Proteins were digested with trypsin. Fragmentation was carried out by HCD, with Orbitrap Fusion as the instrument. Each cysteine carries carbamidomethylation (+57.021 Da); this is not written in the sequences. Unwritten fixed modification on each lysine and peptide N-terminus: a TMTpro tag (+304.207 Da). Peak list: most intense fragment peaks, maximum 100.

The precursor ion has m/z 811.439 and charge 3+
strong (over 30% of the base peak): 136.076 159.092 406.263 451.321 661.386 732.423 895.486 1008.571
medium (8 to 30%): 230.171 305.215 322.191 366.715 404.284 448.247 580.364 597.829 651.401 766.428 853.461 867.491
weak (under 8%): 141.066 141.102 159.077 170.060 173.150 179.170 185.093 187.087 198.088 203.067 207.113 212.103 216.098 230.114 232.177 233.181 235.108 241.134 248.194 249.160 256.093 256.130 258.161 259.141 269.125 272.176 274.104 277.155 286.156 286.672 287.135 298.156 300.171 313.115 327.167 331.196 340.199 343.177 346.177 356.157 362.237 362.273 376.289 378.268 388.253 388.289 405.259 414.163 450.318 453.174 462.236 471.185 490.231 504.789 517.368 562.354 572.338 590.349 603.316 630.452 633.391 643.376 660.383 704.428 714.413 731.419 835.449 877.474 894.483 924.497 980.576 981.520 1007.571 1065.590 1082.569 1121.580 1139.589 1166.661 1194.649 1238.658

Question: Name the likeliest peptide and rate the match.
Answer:
* TPSAAYLWVGTGASDAEK: 0.99

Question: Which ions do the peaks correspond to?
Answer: 136.08 (Imm-Y) | 141.07 (internal-SA-H2O) | 159.08 (internal-SA) | 159.09 (Imm-W) | 185.09 (internal-PS) | 198.09 (internal-GTG-H2O) | 203.07 (internal-SD) | 207.11 (internal-AY-CO) | 212.10 (internal-SAA-H2O) | 216.10 (internal-GTG) | 230.11 (internal-SAA) | 235.11 (internal-AY) | 249.16 (internal-YL-CO) | 256.09 (internal-ASD-H2O) | 256.13 (internal-PSA) | 258.16 (internal-WV-CO) | 272.18 (internal-LW-CO) | 274.10 (internal-ASD) | 277.16 (internal-YL) | 286.16 (internal-WV) | 287.14 (internal-GTGA) | 300.17 (internal-LW) | 305.22 (intact tag) | 327.17 (internal-PSAA) | 343.18 (internal-WVG) | 378.27 (a1) | 406.26 (b1) | 451.32 (y1) | 490.23 (internal-PSAAY) | 562.35 (a3) | 572.34 (b3-H2O) | 580.36 (y2) | 590.35 (b3) | 603.32 (internal-PSAAYL) | 633.39 (y3-H2O) | 643.38 (b4-H2O) | 651.40 (y3) | 661.39 (b4) | 704.43 (a5) | 714.41 (b5-H2O) | 732.42 (b5) | 766.43 (y4) | 835.45 (y5-H2O) | 853.46 (y5) | 867.49 (a6) | 877.47 (b6-H2O) | 895.49 (b6) | 924.50 (y6) | 980.58 (a7) | 981.52 (y7) | 1008.57 (b7) | 1082.57 (y8) | 1121.58 (y9-H2O) | 1139.59 (y9) | 1166.66 (a8) | 1194.65 (b8) | 1238.66 (y10)

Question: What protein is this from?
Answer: Gelsolin (Gsn, Q68FP1), residues 596 to 613.

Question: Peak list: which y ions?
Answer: y1, y2, y3, y4, y5, y6, y7, y8, y9 and y10.

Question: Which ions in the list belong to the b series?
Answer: b1, b3, b4, b5, b6, b7 and b8.

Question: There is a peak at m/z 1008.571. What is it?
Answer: Ion: b7. m/z: 1008.571. Corresponds to the first 7 residues (TPSAAYL), charge 1+.